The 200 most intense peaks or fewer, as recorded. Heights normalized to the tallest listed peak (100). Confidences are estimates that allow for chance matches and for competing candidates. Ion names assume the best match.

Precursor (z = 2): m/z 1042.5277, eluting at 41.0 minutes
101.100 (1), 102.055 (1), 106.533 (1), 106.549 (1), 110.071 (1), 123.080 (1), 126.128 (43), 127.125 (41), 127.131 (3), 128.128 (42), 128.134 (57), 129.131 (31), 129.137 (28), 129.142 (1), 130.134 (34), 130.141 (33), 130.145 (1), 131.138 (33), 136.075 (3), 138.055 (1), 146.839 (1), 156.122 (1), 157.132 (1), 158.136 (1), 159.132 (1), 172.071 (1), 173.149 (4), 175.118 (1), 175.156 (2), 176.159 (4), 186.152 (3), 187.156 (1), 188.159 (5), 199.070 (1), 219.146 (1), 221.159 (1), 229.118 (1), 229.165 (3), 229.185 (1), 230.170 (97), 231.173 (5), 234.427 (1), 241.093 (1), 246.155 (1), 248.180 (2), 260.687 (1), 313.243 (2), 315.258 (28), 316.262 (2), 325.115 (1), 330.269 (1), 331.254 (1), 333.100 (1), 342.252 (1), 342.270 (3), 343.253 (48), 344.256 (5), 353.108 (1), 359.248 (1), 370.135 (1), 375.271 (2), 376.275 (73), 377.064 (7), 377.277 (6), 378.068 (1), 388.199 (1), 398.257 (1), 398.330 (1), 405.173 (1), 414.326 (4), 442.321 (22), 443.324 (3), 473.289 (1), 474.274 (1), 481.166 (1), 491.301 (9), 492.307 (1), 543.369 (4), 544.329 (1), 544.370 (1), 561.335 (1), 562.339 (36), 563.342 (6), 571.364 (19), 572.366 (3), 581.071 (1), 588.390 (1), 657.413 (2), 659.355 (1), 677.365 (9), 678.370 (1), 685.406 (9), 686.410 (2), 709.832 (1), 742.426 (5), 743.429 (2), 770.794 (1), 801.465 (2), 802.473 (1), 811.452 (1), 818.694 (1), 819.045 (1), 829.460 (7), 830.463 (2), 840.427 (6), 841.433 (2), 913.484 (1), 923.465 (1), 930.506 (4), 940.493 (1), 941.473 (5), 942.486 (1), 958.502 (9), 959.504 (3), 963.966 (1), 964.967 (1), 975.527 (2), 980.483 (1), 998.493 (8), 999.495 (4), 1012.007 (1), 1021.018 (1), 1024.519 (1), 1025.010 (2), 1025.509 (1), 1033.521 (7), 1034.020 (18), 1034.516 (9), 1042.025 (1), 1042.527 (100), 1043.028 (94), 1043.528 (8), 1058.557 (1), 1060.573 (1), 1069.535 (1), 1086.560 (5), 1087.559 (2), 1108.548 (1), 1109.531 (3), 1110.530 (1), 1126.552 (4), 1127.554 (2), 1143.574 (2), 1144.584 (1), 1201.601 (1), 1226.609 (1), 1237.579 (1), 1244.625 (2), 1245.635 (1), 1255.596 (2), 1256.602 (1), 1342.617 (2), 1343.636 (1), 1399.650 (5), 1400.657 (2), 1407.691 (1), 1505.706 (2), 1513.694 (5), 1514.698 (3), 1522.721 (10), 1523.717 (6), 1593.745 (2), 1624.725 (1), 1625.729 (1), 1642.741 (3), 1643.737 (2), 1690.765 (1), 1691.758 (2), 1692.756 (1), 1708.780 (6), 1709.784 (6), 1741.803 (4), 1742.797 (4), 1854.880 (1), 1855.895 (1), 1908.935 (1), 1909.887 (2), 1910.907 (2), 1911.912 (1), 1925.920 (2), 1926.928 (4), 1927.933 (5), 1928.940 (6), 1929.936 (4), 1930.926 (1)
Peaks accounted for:
* 102.06 = imm E
* 126.13 = reporter ion
* 127.13 = reporter ion
* 127.13 = reporter ion
* 128.13 = reporter ion
* 128.13 = reporter ion
* 129.13 = reporter ion
* 129.14 = reporter ion
* 129.14 = reporter ion
* 130.13 = reporter ion
* 130.14 = reporter ion
* 130.15 = reporter ion
* 131.14 = reporter ion
* 136.08 = imm Y
* 172.07 = int(NG)
* 229.12 = int(VE)
* 230.17 = intact tag
* 231.17 = intact tag 13C
* 315.26 = a1
* 316.26 = a1 13C
* 343.25 = b1
* 344.26 = b1 13C
* 359.25 = y1-NH3
* 376.28 = y1
* 377.28 = y1 13C
* 414.33 = a2
* 442.32 = b2
* 443.32 = b2 13C
* 473.29 = y2-H2O
* 474.27 = y2-NH3
* 491.30 = y2
* 492.31 = y2 13C
* 543.37 = a3
* 544.33 = y3-H2O
* 544.37 = a3 13C
* 562.34 = y3
* 563.34 = y3 13C
* 571.36 = b3
* 572.37 = b3 13C
* 657.41 = a4
* 659.36 = y4-H2O
* 677.37 = y4
* 678.37 = y4 13C
* 685.41 = b4
* 686.41 = b4 13C
* 742.43 = b5
* 743.43 = b5 13C
* 801.47 = a6
* 802.47 = a6 13C
* 811.45 = b6-H2O
* 829.46 = b6
* 830.46 = b6 13C
* 840.43 = y5
* 841.43 = y5 13C
* 923.47 = y6-H2O
* 930.51 = a7
* 940.49 = b7-H2O
* 941.47 = y6
* 958.50 = b7
* 959.50 = b7 13C
* 980.48 = y7-H2O
* 998.49 = y7
* 999.50 = y7 13C
* 1033.52 = precursor-H2O²⁺
* 1034.02 = precursor-NH3²⁺
* 1034.52 = precursor-NH3²⁺ 13C
* 1042.53 = precursor²⁺
* 1043.03 = precursor²⁺ 13C
* 1043.53 = precursor²⁺ 13C2
* 1069.54 = b8-NH3
* 1086.56 = b8
* 1087.56 = b8 13C
* 1108.55 = y8-H2O
* 1109.53 = y8-NH3
* 1110.53 = y8-NH3 13C
* 1126.55 = y8
* 1127.55 = y8 13C
* 1143.57 = b9
* 1144.58 = b9 13C
* 1226.61 = b10-H2O
* 1237.58 = y9-H2O
* 1244.63 = b10
* 1245.64 = b10 13C
* 1255.60 = y9
* 1256.60 = y9 13C
* 1342.62 = y10
* 1399.65 = y11
* 1400.66 = y11 13C
* 1407.69 = b11
* 1513.69 = y12
* 1514.70 = y12 13C
* 1522.72 = b12
* 1523.72 = b12 13C
* 1593.75 = b13
* 1624.73 = y13-H2O
* 1625.73 = y13-H2O 13C
* 1642.74 = y13
* 1643.74 = y13 13C
* 1690.77 = b14-H2O
* 1691.76 = b14-NH3
* 1692.76 = b14-NH3 13C
* 1708.78 = b14
* 1709.78 = b14 13C
* 1741.80 = y14
* 1742.80 = y14 13C
Call: (tmt)-IVENGSEQGTYDADK(tmt) 99%
Mods: a TMT 6/10/11-plex tag on the N-terminus and a TMT 6/10/11-plex tag on K15; Calculated mass: 2083.0475 Da; Share of listed intensity explained: 91%; Backbone bonds with an ion: 14 of 14; Organism: Mus musculus; Neutral mass: 2083.041 Da

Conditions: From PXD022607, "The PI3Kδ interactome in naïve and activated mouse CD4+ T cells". Sample source (organism): Mus musculus. Proteins were cut into peptides with trypsin. Measured on Q Exactive Plus (HCD).